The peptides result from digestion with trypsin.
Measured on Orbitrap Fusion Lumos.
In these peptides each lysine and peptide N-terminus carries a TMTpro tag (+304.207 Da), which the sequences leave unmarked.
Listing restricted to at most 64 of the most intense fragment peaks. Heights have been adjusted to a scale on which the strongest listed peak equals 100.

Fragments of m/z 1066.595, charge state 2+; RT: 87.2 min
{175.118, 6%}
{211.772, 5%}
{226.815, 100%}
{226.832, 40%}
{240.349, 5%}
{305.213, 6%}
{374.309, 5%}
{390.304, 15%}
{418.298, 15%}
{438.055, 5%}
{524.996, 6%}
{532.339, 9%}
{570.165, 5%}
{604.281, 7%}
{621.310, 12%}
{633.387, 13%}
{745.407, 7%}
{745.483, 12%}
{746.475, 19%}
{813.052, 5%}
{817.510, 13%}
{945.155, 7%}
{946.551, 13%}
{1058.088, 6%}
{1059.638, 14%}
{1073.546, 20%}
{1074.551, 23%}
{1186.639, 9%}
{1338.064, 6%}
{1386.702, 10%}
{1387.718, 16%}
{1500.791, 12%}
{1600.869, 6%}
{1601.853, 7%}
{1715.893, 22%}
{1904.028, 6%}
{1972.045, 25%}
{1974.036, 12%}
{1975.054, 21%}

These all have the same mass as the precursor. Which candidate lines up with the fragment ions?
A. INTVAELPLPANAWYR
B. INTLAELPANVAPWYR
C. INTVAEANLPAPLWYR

B

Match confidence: 0.99
Peak labels:
175.118  y1
305.213  tag ion
390.304  a1
418.298  b1
532.339  b2
604.281  y4-NH3
621.310  y4
633.387  b3
746.475  b4
817.510  b5
946.551  b6
1058.088  precursor-NH3 2+
1059.638  b7
1073.546  y9
1074.551  y9 13C
1186.639  y10
1386.702  y12
1600.869  y14